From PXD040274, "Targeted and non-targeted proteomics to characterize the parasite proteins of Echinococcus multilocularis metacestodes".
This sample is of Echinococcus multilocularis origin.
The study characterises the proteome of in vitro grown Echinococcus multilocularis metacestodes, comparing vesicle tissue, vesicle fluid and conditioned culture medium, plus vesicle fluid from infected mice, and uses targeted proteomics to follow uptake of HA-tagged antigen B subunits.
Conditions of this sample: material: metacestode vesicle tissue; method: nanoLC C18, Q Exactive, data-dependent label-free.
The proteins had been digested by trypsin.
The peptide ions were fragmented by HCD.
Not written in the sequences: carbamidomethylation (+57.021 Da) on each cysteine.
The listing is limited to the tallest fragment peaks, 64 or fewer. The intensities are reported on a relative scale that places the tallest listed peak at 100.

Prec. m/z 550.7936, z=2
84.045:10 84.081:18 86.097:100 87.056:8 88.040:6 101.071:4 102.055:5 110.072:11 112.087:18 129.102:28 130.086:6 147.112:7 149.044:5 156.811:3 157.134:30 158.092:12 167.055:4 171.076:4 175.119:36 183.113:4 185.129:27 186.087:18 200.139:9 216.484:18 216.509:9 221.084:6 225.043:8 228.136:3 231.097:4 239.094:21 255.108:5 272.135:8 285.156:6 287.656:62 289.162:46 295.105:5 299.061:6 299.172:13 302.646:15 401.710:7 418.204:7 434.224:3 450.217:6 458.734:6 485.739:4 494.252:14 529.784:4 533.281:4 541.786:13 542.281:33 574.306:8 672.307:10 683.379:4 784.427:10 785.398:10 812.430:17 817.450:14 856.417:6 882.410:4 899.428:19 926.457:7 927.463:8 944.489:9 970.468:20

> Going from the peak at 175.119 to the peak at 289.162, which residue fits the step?
The gap is 114.043, which matches asparagine (N), residue mass 114.043.

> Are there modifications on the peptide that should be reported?
No modifications to list.

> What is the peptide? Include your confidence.
  IANLDRENR (99%)

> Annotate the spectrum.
[(84.045, "imm(E-18)"), (86.097, "imm(L/I)"), (87.056, "imm(N)"), (88.040, "imm(D)"), (102.055, "imm(E)"), (112.087, "imm(R-17)"), (157.134, "a2"), (158.092, "y1-17"), (175.119, "y1"), (185.129, "b2"), (186.087, "AN internal"), (200.139, "NL-28 internal"), (228.136, "NL internal"), (272.135, "y2-17"), (287.656, "y4(2+)"), (289.162, "y2"), (299.172, "b3"), (401.710, "y6(2+)"), (418.204, "y3"), (450.217, "y7-17(2+)"), (458.734, "y7(2+)"), (485.739, "y8-17(2+)"), (494.252, "y8(2+)"), (541.786, "precursor-18(2+)"), (542.281, "precursor-17(2+)"), (574.306, "y4"), (672.307, "y5-17"), (683.379, "b6"), (784.427, "a7"), (785.398, "y6-17"), (812.430, "b7"), (899.428, "y7-17"), (970.468, "y8-17")]

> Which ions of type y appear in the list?
y1, y2, y3, y4, y6, y7 and y8.

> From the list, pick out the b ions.
b2, b3, b6 and b7.